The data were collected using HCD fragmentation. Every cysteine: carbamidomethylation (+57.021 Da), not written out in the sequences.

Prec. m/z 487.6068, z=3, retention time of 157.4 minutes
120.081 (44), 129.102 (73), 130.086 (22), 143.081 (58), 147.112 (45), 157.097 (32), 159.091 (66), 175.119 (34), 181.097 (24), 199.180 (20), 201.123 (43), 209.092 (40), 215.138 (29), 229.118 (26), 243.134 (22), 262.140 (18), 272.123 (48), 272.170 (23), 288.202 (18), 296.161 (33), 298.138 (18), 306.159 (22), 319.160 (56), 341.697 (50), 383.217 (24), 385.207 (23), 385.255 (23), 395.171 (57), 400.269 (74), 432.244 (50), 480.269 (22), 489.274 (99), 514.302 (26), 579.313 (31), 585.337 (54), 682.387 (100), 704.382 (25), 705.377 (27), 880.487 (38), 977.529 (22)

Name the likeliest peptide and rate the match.
(carb)-VELVPPTPAEIPR [almost certain]

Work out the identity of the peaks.
y1 +R (175.12); y2 +P (272.17); y3 +I (385.26); y4 +E (514.30); y5 +A (585.34); y6 +P (682.39); y6²⁺ (341.70); y8 +PT (880.49); y9²⁺ +P (489.27); b1 +(carb)-V (143.08); b2 +E (272.12); b3 +L (385.21); y7-H2O²⁺ (383.22); y9-H2O²⁺ (480.27); internal-EL-CO (215.14); internal-EL (243.13); internal-PPT (296.16); internal-PAE (298.14)

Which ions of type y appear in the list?
y1, y2, y3, y4, y5, y6, y8 and y9.

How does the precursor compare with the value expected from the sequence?
The theoretical m/z is 487.6084, which gives an error of -3.4 ppm.

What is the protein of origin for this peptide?
ATP synthase subunit g 2, mitochondrial (ATP5MGL, Q7Z4Y8), residues 36 to 48 (shared; other genes: 1).